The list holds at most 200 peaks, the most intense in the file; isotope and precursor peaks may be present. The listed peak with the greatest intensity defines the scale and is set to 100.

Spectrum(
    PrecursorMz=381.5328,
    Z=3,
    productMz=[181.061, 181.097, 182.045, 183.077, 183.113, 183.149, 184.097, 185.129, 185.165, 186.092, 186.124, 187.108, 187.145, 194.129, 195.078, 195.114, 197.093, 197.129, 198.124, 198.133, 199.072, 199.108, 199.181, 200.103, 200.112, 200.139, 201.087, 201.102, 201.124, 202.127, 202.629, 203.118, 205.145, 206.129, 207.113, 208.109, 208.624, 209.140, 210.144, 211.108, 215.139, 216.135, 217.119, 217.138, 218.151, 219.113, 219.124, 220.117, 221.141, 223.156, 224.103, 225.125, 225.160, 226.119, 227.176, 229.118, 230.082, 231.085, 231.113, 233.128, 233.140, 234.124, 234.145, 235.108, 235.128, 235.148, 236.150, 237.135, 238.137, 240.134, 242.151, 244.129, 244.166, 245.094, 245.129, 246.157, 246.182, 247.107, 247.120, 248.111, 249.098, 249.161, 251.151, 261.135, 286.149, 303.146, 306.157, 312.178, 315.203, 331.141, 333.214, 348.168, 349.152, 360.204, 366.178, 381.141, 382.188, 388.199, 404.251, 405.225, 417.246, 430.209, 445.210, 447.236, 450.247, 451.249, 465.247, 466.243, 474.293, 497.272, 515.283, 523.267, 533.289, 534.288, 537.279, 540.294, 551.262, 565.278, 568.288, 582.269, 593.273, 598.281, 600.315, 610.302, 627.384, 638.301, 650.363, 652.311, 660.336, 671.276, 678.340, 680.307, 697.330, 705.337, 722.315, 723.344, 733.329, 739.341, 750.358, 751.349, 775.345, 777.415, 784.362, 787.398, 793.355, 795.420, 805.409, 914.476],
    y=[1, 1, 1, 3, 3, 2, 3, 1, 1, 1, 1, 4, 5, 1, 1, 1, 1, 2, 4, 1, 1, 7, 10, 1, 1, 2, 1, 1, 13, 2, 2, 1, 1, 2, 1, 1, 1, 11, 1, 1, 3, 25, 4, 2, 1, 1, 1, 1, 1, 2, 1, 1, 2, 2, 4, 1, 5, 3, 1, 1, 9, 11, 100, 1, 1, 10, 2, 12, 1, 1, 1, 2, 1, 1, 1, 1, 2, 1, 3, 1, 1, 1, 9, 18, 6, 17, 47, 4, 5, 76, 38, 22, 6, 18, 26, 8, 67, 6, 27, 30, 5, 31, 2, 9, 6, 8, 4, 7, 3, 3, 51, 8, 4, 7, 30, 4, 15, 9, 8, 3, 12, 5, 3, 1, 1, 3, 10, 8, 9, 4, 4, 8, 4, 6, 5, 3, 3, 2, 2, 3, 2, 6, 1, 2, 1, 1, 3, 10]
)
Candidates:
1) N(-17.03)IHVYEAVSK (prob. 75%)
2) another sequence or form (prob. 25%)
Observed mass: 1141.577 Da
Assignments: y2 at 234.145, y3 at 333.214, y4 at 404.251, y5 at 533.289, y7 at 795.420, b2 at 211.108, b3 at 348.168, b4 at 447.236, b5 at 610.302, b6 at 739.341, y2-H2O at 216.135, y2-NH3 at 217.119, y3-H2O at 315.203, y5-H2O at 515.283, y7-H2O at 777.415, y8-H2O at 914.476, b3-NH3 at 331.141, b4-NH3 at 430.209, b5-NH3 at 593.273, b6-NH3 at 722.315, b7-NH3 at 793.355, a2 at 183.113, internal EA-H2O at 183.077, internal VS at 187.108, internal EA at 201.087, internal HV-CO at 209.140, internal IH-CO at 223.156, internal HV at 237.135, internal IH at 251.151, internal HV-CO isotope at 210.144, y2-H2O isotope at 217.138, y2 isotope at 235.148, y2 2nd isotope at 236.150, internal HV isotope at 238.137

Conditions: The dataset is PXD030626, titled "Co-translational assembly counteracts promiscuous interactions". The sample was obtained from Saccharomyces cerevisiae. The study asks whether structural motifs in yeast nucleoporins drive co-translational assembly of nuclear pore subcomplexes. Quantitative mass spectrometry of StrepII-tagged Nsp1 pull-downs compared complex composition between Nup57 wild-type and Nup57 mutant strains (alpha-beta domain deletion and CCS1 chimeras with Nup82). Experimental condition: material: affinity pull-down eluate. Enzymatic digestion was performed using trypsin. Analysis was carried out on Orbitrap Fusion Lumos. Where isotope peaks gave a fragment's charge, it was converted to its singly charged m/z.